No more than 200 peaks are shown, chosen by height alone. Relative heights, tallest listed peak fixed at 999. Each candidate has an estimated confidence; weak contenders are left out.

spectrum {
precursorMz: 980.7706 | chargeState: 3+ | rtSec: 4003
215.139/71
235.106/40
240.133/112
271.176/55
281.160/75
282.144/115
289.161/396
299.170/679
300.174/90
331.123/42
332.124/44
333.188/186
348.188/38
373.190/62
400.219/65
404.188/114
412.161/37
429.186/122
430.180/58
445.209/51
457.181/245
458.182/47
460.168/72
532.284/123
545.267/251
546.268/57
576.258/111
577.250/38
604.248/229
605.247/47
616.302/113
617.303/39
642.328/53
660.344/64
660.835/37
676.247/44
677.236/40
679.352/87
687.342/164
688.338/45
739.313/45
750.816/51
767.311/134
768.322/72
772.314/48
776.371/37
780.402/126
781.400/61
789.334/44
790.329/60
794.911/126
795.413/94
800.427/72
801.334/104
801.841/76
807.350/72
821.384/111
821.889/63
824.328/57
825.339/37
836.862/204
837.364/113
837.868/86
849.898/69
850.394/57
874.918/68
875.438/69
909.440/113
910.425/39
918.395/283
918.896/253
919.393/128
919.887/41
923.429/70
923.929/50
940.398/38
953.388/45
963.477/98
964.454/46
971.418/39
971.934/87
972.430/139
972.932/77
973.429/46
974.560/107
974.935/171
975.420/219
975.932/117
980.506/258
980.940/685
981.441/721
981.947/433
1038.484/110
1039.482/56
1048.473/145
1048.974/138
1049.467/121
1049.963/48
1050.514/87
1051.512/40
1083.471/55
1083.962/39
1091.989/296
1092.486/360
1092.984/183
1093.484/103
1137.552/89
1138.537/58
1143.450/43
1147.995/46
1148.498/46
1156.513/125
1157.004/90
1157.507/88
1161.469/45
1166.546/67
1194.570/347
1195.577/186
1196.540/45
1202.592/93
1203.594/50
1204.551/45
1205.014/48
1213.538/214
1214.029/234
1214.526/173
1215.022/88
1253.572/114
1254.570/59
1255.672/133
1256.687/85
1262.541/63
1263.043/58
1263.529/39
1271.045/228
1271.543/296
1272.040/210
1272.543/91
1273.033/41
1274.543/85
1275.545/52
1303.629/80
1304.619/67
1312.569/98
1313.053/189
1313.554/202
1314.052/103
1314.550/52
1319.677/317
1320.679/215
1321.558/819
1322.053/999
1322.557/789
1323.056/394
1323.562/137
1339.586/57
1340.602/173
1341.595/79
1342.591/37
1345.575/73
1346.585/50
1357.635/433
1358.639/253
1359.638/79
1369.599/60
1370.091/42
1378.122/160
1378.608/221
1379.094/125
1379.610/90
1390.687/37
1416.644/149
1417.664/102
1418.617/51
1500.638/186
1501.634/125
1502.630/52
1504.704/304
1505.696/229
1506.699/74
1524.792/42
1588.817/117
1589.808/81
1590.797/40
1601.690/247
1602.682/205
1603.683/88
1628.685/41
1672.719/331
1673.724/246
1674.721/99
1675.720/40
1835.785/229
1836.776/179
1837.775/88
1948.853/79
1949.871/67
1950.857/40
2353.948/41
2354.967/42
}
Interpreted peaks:
289.16	y2
404.19	y3
532.28	y4
679.35	y5
780.40	y6
909.44	y7
1038.48	y8
1166.55	y9
1253.57	y10
1340.60	y11
1500.64	y12
750.82	y12(2+)
1601.69	y13
1672.72	y14
836.86	y14(2+)
1835.79	y15
918.40	y15(2+)
1948.85	y16
974.94	y16(2+)
1048.47	y17(2+)
1091.99	y18(2+)
1156.51	y19(2+)
1213.54	y20(2+)
1271.05	y21(2+)
1321.56	y22(2+)
1378.12	y23(2+)
299.17	b3
400.22	b4
1083.47	y18-NH3(2+)
1148.00	y19-NH3(2+)
1205.01	y20-NH3(2+)
1262.54	y21-NH3(2+)
1312.57	y22-H2O(2+)
1313.05	y22-NH3(2+)
1369.60	y23-NH3(2+)
281.16	b3-H2O
282.14	b3-NH3
271.18	a3
215.14	IT internal
235.11	SF internal
331.12	TDN internal
460.17	TDNE internal
300.17	b3+i
781.40	y6+i
837.36	y14(2+)+i
837.87	y14(2+)+2i
918.90	y15(2+)+i
919.39	y15(2+)+2i
919.89	y15(2+)+3i
1039.48	y8+i
1048.97	y17(2+)+i
1049.47	y17(2+)+2i
1049.96	y17(2+)+3i
1092.49	y18(2+)+i
1092.98	y18(2+)+2i
1093.48	y18(2+)+3i
1148.50	y19-NH3(2+)+i
1254.57	y10+i
1263.04	y21-NH3(2+)+i
1271.54	y21(2+)+i
1272.04	y21(2+)+2i
1272.54	y21(2+)+3i
1313.55	y22-NH3(2+)+i
1314.05	y22-NH3(2+)+2i
1314.55	y22-NH3(2+)+3i
1322.05	y22(2+)+i
1322.56	y22(2+)+2i
1323.06	y22(2+)+3i
1341.60	y11+i
1342.59	y11+2i
1370.09	y23-NH3(2+)+i
1501.63	y12+i
1502.63	y12+2i
1602.68	y13+i
1603.68	y13+2i
1673.72	y14+i
1674.72	y14+2i
1675.72	y14+3i
1836.78	y15+i
1837.78	y15+2i
1949.87	y16+i
Proposed peptide: NAITDNESFLYATC[Carbamidomethyl]SSQEETFKDNR (99%)
Precursor error: +0.7 ppm
Matched intensity: 51%
Backbone bonds with an ion: 22 of 24
Protein's organism: Nasonia vitripennis
Observed mass: 2939.290 Da
Order not shown by the fragments: N1-A2, N24-R25
Probably co-isolated: DFGHFYGSSYIAAPDGTR (2+, m/z 980.95): y3 333.19, b4 457.18, y5 545.27, b5 604.25, y6 616.30, y7 687.34, b6 767.31, y8 800.43, y10 1050.51, y11 1137.55, b10 1161.47, y12 1194.57, b11 1274.54, b12 1345.58, y13 1357.64, y14 1504.70

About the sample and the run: Sample origin: Nasonia vitripennis. The proteins had been digested by trypsin. Mass spectrometer: Q Exactive HF.